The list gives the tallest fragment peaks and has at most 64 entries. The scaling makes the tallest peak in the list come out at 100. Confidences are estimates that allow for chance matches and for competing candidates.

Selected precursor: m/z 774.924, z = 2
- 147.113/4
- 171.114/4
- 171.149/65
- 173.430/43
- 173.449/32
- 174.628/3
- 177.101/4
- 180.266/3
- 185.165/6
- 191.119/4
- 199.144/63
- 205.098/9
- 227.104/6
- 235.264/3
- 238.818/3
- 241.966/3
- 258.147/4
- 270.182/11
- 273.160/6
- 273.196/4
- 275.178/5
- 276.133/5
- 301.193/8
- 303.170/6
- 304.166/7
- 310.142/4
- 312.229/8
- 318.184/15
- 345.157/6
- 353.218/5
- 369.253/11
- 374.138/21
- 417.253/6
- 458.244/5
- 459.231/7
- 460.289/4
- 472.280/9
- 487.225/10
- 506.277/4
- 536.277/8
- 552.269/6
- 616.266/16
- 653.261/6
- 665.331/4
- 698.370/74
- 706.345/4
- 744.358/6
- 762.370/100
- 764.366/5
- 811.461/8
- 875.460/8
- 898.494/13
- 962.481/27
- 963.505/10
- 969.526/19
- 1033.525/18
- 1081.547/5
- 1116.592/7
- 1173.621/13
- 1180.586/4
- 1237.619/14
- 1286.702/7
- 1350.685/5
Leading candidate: VVLGFASIPEM(+15.99)LEK
Match confidence: 99%
PTMs: oxidation on M11
Elemental formula: C71H117N15O21S
Calculated mass: 1547.8269 Da
Cleavages seen: 9 of 13
Protein: Amidohydrolase (CD630_27050, Q183D9)
Residues: 287-300
Species: Clostridioides difficile
Observed mass: 1547.833 Da
Matched peaks:
ion	m/z
y1 +K	147.113
y4 +M(+15.99)LE	536.277
y6 +PE	762.370
y7 +I	875.460
y8 +S	962.481
y9 +A	1033.525
y10 +F	1180.586
y11 +G	1237.619
y12 +L	1350.685
b2 +VV	199.144
b3 +L	312.229
b4 +G	369.253
y2-H2O	258.147
y4-CH4SO	472.280
y6-CH4SO	698.370
y6-H2O	744.358
y7-CH4SO	811.461
y8-CH4SO	898.494
y9-CH4SO	969.526
y10-CH4SO	1116.592
y11-CH4SO	1173.621
y12-CH4SO	1286.702
a2	171.149
internal-LG	171.114
internal-GF-CO	177.101
internal-GF	205.098
internal-PE	227.104
internal-VLG	270.182
internal-GFA	276.133
internal-LGF	318.184
internal-PEM(+15.99)	374.138
internal-VLGF	417.253
internal-IPEM(+15.99)	487.225
internal-PEM(+15.99)LE	616.266

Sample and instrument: The sample derives from Clostridioides difficile 630. Experimental condition: strain: 630; material: cell lysate; extract: RNA-bait pull-down eluate (streptavidin beads). Proteins were subjected to digestion with trypsin. MS2 spectra: HCD, acquired on Orbitrap Fusion.